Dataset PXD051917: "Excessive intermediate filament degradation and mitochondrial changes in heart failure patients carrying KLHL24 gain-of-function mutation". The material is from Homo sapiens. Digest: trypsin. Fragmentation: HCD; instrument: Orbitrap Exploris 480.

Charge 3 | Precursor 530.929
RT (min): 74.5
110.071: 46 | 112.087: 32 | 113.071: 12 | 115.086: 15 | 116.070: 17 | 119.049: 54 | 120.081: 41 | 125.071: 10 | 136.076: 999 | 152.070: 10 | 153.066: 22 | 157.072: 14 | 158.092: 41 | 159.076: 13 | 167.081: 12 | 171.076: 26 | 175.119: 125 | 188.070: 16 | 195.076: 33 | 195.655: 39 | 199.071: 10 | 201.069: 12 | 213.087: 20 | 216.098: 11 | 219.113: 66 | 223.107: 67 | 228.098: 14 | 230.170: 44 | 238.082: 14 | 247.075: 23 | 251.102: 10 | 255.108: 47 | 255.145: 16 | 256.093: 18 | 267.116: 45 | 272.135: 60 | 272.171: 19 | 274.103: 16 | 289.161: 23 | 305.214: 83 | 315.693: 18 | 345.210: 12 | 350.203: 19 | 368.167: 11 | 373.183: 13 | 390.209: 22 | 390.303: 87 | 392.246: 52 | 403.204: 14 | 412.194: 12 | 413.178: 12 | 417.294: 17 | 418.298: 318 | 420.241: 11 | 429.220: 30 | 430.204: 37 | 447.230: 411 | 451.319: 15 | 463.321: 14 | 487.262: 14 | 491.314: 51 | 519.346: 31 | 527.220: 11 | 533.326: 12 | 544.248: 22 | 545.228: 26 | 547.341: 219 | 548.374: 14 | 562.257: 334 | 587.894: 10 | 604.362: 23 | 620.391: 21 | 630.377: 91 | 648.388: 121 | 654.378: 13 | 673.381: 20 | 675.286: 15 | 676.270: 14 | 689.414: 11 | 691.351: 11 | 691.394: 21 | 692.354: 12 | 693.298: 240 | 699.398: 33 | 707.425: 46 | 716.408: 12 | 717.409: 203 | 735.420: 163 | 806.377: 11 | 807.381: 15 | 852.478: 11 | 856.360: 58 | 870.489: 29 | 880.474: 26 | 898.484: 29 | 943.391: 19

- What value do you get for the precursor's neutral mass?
  1589.765 Da; that is (m/z − 1.00728) times 3.

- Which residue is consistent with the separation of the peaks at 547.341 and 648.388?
  That is a gap of 101.047, so it matches threonine (T) (residue mass 101.048).

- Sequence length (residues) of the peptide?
  Length: 11 residues.

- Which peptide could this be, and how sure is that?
  [+304.2071]-IETSYMDGTNR
Probability correct: 99%
Other possibilities: none in contention

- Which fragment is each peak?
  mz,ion
112.087,imm R-NH3
136.076,imm Y
158.092,y1-NH3
159.076,int GT
175.119,y1
216.098,int TN
223.107,int SY-CO
247.075,int MD
251.102,int SY
256.093,int DGT-H2O
272.135,y2-NH3
274.103,int DGT
289.161,y2
305.214,tag ion
373.183,y3-NH3
390.209,y3
390.303,a1
418.298,b1
429.220,y4-H2O
430.204,y4-NH3
447.230,y4
519.346,a2
544.248,y5-H2O
545.228,y5-NH3
547.341,b2
562.257,y5
620.391,a3
630.377,b3-H2O
648.388,b3
675.286,y6-H2O
676.270,y6-NH3
693.298,y6
707.425,a4
717.409,b4-H2O
735.420,b4
856.360,y7
870.489,a5
880.474,b5-H2O
898.484,b5
943.391,y8

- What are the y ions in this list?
  y1, y2, y3, y4, y5, y6, y7 and y8.

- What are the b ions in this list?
  b1, b2, b3, b4 and b5.